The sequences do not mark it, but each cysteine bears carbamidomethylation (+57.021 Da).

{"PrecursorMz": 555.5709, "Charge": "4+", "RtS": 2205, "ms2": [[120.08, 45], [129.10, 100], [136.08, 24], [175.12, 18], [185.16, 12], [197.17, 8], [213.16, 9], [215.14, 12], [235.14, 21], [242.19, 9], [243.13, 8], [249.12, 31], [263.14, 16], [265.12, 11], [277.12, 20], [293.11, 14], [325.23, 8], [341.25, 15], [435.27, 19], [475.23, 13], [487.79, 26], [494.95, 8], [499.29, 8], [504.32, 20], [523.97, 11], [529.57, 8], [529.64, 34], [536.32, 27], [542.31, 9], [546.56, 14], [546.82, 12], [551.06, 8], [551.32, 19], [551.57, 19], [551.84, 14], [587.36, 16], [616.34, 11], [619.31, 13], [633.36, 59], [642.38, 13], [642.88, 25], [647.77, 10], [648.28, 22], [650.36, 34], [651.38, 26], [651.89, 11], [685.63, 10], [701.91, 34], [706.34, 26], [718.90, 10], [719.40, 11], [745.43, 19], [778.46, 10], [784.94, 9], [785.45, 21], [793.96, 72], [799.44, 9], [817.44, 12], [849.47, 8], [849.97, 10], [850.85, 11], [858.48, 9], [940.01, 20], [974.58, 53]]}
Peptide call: KLVYEPSTQAKPVKNTFLR 99%
PTMs: none
Theoretical neutral mass: 2218.2474 Da
Precursor mass error: +3.2 ppm
Explained intensity: 70%
Bonds covered: 14 of 18
Protein's organism: Homo sapiens
Neutral mass: 2218.254 Da
Order not shown by the fragments: K1-L2, T8-Q9, P12-V13, F17-L18
Matched peaks: y14++ (793.96), b5 (633.36), y8 (974.58), imm(F) (120.08), y5 (650.36), y14+++ (529.64), y12++ (701.91), int(TF) (249.12), y4 (536.32), y8++ (487.79), y11-NH3++ (642.88), imm(Y) (136.08), int(VY-CO) (235.14), b14++ (785.45), y16++ (940.01), b4 (504.32), parent-NH3++++ (551.32), y3 (435.27), parent-NH3++++ 13C (551.57), y13++ (745.43), y1 (175.12), y10++ (587.36), int(VY) (263.14), b3 (341.25), y9++ (551.84), int(YE) (293.11), y11-H2O++ (642.38), b7 (817.44), int(LV-CO) (185.16), b5-NH3 (616.34), b14+++ (523.97), int(YE-CO) (265.12), y6 (778.46), y15-NH3++ (849.97), b2 (242.19), b7-H2O (799.44), y15++ (858.48), y14-H2O++ (784.94), int(LV) (213.16), parent-H2O++++ (551.06), y15-H2O++ (849.47)

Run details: Sampled organism(s): Homo sapiens. The proteins had been digested by trypsin. The technique used to fragment the peptides was HCD.